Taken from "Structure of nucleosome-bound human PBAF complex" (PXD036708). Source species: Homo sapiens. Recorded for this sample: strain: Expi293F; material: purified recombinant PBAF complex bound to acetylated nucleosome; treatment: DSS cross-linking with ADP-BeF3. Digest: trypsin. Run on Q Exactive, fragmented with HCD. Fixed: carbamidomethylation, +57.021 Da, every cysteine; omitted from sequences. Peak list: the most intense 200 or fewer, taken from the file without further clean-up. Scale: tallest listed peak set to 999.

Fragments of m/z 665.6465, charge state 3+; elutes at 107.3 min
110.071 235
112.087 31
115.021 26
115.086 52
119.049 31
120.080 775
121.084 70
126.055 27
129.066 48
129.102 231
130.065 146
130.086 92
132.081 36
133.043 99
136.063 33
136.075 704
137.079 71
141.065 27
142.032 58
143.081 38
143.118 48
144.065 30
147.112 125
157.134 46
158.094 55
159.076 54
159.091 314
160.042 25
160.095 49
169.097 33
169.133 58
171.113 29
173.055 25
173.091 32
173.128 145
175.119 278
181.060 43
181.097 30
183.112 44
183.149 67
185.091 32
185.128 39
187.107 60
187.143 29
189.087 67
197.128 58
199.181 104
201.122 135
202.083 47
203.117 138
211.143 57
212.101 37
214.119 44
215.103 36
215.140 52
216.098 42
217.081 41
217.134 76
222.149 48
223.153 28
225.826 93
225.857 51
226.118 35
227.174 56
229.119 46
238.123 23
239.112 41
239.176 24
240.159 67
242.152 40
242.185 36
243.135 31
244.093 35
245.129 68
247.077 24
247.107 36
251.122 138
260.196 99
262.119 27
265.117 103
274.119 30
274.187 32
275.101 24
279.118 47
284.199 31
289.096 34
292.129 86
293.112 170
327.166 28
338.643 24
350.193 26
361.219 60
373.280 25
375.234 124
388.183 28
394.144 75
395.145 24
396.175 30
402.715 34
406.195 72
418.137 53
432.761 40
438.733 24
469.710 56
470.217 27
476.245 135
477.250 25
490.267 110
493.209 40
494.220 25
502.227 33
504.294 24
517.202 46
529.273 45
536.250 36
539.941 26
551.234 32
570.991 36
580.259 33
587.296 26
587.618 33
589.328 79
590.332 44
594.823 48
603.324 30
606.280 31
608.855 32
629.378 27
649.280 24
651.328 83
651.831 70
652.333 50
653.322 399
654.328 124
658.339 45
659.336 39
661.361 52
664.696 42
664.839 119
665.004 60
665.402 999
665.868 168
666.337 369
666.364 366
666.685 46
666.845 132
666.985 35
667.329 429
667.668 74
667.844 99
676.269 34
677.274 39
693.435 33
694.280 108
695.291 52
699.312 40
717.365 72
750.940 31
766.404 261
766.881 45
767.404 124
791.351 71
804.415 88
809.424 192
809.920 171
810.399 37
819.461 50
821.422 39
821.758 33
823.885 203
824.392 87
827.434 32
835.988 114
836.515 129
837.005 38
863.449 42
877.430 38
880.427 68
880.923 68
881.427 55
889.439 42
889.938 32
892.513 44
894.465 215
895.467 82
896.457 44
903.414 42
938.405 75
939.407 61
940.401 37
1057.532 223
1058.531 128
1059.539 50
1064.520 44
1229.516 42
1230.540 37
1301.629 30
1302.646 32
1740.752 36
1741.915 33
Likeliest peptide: FMDVSNPFYQLYDTVR
How sure: 0.99
Modifications: none
Theoretical neutral mass: 1993.9244 Da
Error: -3.4 ppm
Share of listed intensity explained: 30%
Protein: Protein polybromo-1 (PBRM1, Q86U86)
Species: Homo sapiens
Peptide ends: one end was not made by the enzyme
Fragment matches: 112.09 imm R-NH3 | 120.08 imm F | 121.08 imm F isotope | 136.08 imm Y | 137.08 imm Y isotope | 158.09 y1-NH3 | 175.12 y1 | 251.12 a2 | 274.19 y2 | 279.12 b2 | 327.17 y5 2+ | 375.23 y3 | 394.14 b3 | 395.15 b3 isotope | 438.73 y7-H2O 2+ | 490.27 y4 | 493.21 b4 | 529.27 y8 2+ | 536.25 internal-PFYQ | 651.33 y10 2+ | 651.83 y10 2+ isotope | 652.33 y10 2+ 2nd isotope | 653.32 y5 | 654.33 y5 isotope | 676.27 b6-H2O | 694.28 b6 | 766.40 y6 | 767.40 y6 isotope | 791.35 b7 | 877.43 y7-NH3 | 894.47 y7 | 895.47 y7 isotope | 938.41 b8 | 939.41 b8 isotope | 1057.53 y8 | 1058.53 y8 isotope | 1059.54 y8 2nd isotope | 1229.52 b10 | 1301.63 y10